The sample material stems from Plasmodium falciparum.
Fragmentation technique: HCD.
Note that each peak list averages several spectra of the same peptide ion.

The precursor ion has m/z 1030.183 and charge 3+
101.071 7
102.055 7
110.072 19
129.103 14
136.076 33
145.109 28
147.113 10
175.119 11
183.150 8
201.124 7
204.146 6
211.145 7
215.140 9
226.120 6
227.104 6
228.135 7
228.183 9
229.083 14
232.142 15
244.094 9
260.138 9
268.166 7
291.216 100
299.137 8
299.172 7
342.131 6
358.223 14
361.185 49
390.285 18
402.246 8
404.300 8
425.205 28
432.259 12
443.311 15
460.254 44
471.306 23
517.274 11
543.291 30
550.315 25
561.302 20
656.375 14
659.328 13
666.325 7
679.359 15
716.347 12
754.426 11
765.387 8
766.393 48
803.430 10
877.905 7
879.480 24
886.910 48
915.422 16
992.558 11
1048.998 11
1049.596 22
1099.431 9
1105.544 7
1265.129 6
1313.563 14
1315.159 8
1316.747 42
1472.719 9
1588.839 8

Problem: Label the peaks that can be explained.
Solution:
* 291.216 = y1
* 390.285 = y2
* 550.315 = y3
* 679.359 = y4
* 766.393 = y5
* 879.480 = y6
* 992.558 = y7
* 1316.747 = y11
* 1315.159 = y22^2
* 232.142 = b1
* 361.185 = b2
* 460.254 = b3
* 561.302 = b4
* 803.430 = b6
* 659.328 = b10^2
* 716.347 = b11^2
* 886.910 = b14^2
* 915.422 = b15^2
* 1048.998 = b18^2
* 1105.544 = b19^2
* 543.291 = b4-18
* 656.375 = b5-18
* 877.905 = b14-18^2
* 204.146 = a1
* 432.259 = a3
* 183.150 = int PL-28
* 201.124 = int VT
* 211.145 = int PL
* 215.140 = int TI
* 227.104 = int PE
* 244.094 = int EN
* 268.166 = int GPL
* 342.131 = int PED
* 102.055 = imm E
* 145.109 = tag ion

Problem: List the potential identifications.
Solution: (+144.10)-SEVTIEENRDNPEDGPLGLLSEC(+57.02)VK(+144.10) [99%]

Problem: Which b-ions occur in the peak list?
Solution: b1, b2, b3, b4, b6, b10, b11, b14, b15, b18 and b19.

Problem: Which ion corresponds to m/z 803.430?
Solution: At m/z 803.430 the ion is b6, which denotes the first 6 residues (SEVTIE), charge 1+.